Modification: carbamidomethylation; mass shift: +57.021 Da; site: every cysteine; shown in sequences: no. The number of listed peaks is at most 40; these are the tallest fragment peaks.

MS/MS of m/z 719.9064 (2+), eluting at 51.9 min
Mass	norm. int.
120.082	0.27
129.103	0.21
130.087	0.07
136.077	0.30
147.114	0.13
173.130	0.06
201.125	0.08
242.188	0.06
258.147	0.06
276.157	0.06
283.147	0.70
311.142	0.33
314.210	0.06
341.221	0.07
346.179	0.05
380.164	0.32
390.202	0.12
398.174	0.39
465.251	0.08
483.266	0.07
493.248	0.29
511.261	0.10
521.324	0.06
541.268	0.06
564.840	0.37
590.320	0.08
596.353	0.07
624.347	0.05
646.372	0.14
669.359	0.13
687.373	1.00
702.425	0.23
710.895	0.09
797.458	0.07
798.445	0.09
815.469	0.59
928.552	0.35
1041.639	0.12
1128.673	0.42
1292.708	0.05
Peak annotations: 147.114: y1 +K, 276.157: y2 +E, 390.202: y3 +N, 590.320: y5 +SI, 687.373: y6 +P, 815.469: y7 +K, 928.552: y8 +I, 1041.639: y9 +L, 521.324: y9^2+, 1128.673: y10 +S, 564.840: y10^2+, 646.372: y11^2+ +Y, 311.142: b2 +FY, 398.174: b3 +S, 511.261: b4 +L, 624.347: b5 +I, 1292.708: b11, 129.103: y1-H2O, 130.087: y1-NH3, 258.147: y2-H2O, 669.359: y6-H2O, 797.458: y7-H2O, 798.445: y7-NH3, 380.164: b3-H2O, 493.248: b4-H2O, 283.147: a2, 483.266: a4, 596.353: a5, 710.895: prec-H2O^2+, 173.130: SL-CO internal, 201.125: SL internal, 242.188: IK internal, 314.210: SLI internal, 541.268: PSINE internal, 120.082: imm. F, 136.077: imm. Y
Peptide candidates:
1) FYSLIKPSINEK 99%
Molecular formula: C68H107N15O19; Share of listed intensity explained: 94%; From protein: ATP-dependent RNA helicase SUPV3L1, mitochondrial (SUPV3L1, Q8IYB8); Residues: 440-451; Observed mass: 1437.798 Da

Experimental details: The specimen is from Homo sapiens. Which fragmentation method? HCD.